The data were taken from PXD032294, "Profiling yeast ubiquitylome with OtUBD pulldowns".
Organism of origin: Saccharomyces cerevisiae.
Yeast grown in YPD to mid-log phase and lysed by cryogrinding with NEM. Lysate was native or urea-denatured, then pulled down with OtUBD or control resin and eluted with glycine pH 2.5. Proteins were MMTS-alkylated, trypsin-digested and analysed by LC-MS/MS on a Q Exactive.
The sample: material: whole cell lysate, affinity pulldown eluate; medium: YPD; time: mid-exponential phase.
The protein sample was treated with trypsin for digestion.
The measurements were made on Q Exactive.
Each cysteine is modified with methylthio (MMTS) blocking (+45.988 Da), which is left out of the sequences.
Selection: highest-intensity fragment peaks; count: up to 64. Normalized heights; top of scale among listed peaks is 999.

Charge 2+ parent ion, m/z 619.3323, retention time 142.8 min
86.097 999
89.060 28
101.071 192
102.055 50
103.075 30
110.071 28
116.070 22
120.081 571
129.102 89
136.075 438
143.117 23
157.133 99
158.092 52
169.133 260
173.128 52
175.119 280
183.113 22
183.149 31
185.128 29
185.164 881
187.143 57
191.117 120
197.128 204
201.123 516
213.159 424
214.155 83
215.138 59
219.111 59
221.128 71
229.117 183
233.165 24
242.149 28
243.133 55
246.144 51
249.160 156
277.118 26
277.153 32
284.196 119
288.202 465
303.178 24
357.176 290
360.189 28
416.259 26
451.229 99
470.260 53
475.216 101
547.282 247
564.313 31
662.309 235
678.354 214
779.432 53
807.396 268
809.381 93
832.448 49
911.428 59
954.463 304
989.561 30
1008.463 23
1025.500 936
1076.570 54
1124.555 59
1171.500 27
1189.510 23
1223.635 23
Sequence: LVAFENIFER, 99%
PTMs: none
Share of listed intensity explained: 58%
Cleavages seen: 7 of 9
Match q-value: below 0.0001
Fragment ions: 86.097 imm. L/I, 102.055 imm. E, 120.081 imm. F, 158.092 y1-NH3, 175.119 y1, 185.164 a2, 191.117 int(AF-CO), 213.159 b2, 219.111 int(AF), 277.118 int(FE), 284.196 b3, 357.176 int(ENI), 451.229 y3, 547.282 y4-NH3, 564.313 y4, 678.354 y5, 807.396 y6, 954.463 y7, 1025.500 y8